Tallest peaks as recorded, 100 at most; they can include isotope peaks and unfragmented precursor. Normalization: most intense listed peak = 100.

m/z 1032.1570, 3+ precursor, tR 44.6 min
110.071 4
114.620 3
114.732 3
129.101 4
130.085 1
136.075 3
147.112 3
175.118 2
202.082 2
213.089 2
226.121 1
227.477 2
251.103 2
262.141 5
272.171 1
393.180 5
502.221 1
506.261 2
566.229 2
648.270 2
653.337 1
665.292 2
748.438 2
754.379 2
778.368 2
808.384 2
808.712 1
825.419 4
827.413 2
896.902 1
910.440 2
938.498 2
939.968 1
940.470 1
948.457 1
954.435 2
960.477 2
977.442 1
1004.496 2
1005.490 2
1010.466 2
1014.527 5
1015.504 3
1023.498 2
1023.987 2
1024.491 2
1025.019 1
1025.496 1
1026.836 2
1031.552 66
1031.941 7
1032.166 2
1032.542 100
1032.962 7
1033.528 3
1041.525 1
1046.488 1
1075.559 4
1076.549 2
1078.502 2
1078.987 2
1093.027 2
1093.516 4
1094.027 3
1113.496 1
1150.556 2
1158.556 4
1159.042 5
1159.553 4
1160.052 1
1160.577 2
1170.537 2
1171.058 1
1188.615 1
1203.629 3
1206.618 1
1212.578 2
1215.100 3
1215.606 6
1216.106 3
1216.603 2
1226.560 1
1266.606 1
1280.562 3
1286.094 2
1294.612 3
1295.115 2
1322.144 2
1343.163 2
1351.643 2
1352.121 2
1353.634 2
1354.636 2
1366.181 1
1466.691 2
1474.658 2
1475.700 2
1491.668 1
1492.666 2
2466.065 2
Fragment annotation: 1215.606 -> y20++, 262.141 -> y2, 1159.042 -> y19++, 393.180 -> y3, 1093.516 -> y18++, 110.071 -> H immonium, 1159.553 -> y19++ iso1, 129.101 -> y1-H2O, 1075.559 -> y9, 825.419 -> y7, 1216.106 -> y20++ iso1, 1203.629 -> y10, 1094.027 -> y18++ iso1, 147.112 -> y1, 136.075 -> Y immonium, 665.292 -> b6, 778.368 -> b7, 648.270 -> b6-NH3, 1078.987 -> b18++, 1322.144 -> y22++, 1212.578 -> b21-H2O++, 754.379 -> y6, 808.384 -> y7-NH3, 1492.666 -> b13, 202.082 -> internal-SN, 1010.466 -> b17++, 1216.603 -> y20++ iso2, 506.261 -> y4, 1474.658 -> b25++, 1351.643 -> b23++, 566.229 -> b5, 938.498 -> y8, 960.477 -> y16++, 251.103 -> b2, 1286.094 -> b22-H2O++, 1171.058 -> b20++, 130.085 -> y1-NH3, 653.337 -> y5, 896.902 -> b15++, 1046.488 -> b9, 1160.052 -> y19++ iso2
Top candidate: YSNSNVIMHETSQ[+0.9840]YHVQHLATFIMDK
Match probability: 55%
Lower-ranked matches: YSNSNVIMHETSQYHVQHLATFIMDK with an M+1 precursor (35%)
Either deamidation, or the instrument picked a heavier isotope.
Protein's organism: Bos taurus | Measured neutral mass: 3093.449 Da

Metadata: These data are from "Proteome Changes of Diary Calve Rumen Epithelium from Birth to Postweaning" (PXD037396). Material from Bos taurus was analysed. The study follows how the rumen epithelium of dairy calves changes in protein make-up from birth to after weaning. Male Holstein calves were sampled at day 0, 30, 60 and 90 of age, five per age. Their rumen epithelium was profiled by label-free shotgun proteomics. Conditions of this sample: strain: Holstein; material: rumen epithelium. The protein sample was treated with trypsin for digestion. Acquired on Q Exactive HF with HCD.